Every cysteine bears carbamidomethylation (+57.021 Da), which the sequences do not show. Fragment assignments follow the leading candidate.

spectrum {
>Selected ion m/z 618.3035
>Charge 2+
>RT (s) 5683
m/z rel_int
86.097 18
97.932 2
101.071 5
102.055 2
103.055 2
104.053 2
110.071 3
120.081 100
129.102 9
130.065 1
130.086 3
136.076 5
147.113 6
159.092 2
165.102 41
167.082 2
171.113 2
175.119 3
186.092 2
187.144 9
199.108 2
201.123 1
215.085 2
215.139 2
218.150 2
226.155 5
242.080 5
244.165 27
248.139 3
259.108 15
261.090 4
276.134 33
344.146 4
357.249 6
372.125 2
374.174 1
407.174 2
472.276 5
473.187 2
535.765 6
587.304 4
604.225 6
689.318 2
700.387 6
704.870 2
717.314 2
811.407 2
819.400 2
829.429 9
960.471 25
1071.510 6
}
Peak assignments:
* 147.113 = y1
* 244.165 = y2
* 357.249 = y3
* 472.276 = y4
* 587.304 = y5
* 700.387 = y6
* 829.429 = y7
* 960.471 = y8
* 276.134 = b2
* 407.174 = b3
* 129.102 = y1-H2O
* 130.086 = y1-NH3
* 226.155 = y2-H2O
* 1071.510 = y9-NH3
* 535.765 = y9-H2O++
* 259.108 = b2-NH3
* 248.139 = a2
* 261.090 = internal ME
* 344.146 = internal LDD
* 374.174 = internal MEL
* 473.187 = internal ELDD
* 86.097 = imm(L/I)
* 101.071 = imm(Q)
* 102.055 = imm(E)
* 104.053 = imm(M)
* 120.081 = imm(F)
Suggested sequence: FQMELDDLPK
Confidence: confident, 99%
Mods: none | Formula: C55H86N12O18S | Calculated monoisotopic mass: 1234.5904 Da | Explained intensity: 74% | Bond coverage: 8 of 9 | Protein match: Mitogen-activated protein kinase (NEMVEDRAFT_v1g116697, A7SFQ0) | Protein positions: 327-336 | Taxon: Nematostella vectensis | Observed mass: 1234.592 Da | Order taken from the database: F1-Q2

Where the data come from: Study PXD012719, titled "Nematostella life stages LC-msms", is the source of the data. Material from Nematostella vectensis was analysed. The protease here was trypsin. The measurements used Q Exactive as the mass spectrometer and HCD for fragmentation.